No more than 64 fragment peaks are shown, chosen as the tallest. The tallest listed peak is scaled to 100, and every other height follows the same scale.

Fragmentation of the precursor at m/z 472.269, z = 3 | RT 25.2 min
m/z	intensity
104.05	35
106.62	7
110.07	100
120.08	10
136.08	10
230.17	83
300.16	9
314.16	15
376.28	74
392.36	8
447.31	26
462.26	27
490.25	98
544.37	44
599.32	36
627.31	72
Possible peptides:
1) (tmt)-MEHMLPAK(tmt) [secure, 98%]
Modifications: a TMT 6/10/11-plex tag on the N-terminus and a TMT 6/10/11-plex tag on K8; Molecular formula: C57[13C]8H109N13[15N]2O15S2; Bonds covered: 5 of 7; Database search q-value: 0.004; Measured neutral mass: 1413.785 Da; Order not shown by the fragments: M1-E2, M4-L5
Fragment matches:
104.05	35	immonium M
106.62	7	unknown
110.07	100	immonium H
120.08	10	unknown
136.08	10	unknown
230.17	83	intact tag
300.16	9	unknown
314.16	15	b3²⁺
376.28	74	y1
392.36	8	unknown
447.31	26	y2
462.26	27	a2
490.25	98	b2
544.37	44	y3
599.32	36	a3
627.31	72	b3

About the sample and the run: Sample organism: Danio rerio. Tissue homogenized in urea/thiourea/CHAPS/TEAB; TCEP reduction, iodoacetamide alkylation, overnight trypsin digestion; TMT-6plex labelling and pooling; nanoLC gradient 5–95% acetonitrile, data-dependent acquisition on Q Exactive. Sample details: material: liver; time: 21 days exposure. Enzymatic digestion was performed using trypsin. Analysis was carried out on Q Exactive.